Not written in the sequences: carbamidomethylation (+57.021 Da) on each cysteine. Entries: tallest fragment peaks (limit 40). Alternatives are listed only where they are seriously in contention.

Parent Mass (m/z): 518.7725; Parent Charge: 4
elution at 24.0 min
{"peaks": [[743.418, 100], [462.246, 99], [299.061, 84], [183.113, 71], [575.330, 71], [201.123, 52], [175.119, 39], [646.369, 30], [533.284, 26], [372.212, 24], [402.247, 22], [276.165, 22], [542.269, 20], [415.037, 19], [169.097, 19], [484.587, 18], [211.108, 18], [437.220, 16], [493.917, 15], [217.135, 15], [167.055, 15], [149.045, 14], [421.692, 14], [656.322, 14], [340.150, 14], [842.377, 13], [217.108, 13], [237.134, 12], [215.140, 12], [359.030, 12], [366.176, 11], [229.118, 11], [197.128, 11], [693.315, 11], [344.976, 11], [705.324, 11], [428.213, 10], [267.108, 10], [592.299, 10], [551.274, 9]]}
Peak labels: y6 at 743.418; y3 at 462.246; y4 at 575.330; a2 at 201.123; y1 at 175.119; y5 at 646.369; y6 2+ at 372.212; y2 at 276.165; int. PA at 169.097; b2-H2O at 211.108; b7-H2O 2+ at 421.692; b11-H2O 2+ at 656.322; b3-H2O at 340.150; b7-H2O at 842.377; int. VH at 237.134; int. EVH at 366.176; b2 at 229.118; b6-H2O at 705.324; int. HE at 267.108; b10-H2O 2+ at 592.299
Peptide candidates:
1. EVEVHEHVNKQPAIWTR: 90%
Molecular formula: C92H142N28O27
Theoretical neutral mass: 2071.0599 Da
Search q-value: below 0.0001
Observed mass: 2071.061 Da

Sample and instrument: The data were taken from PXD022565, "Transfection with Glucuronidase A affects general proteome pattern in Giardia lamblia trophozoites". Biological source: Giardia duodenalis assemblage B. Experimental condition: strain: WBC6; material: trophozoites; genotype: wild type (untransfected); medium: modified TYI-S-33. Digestion of the proteins employed trypsin. The peptide ions were fragmented by HCD; the mass spectrometer was Q Exactive HF.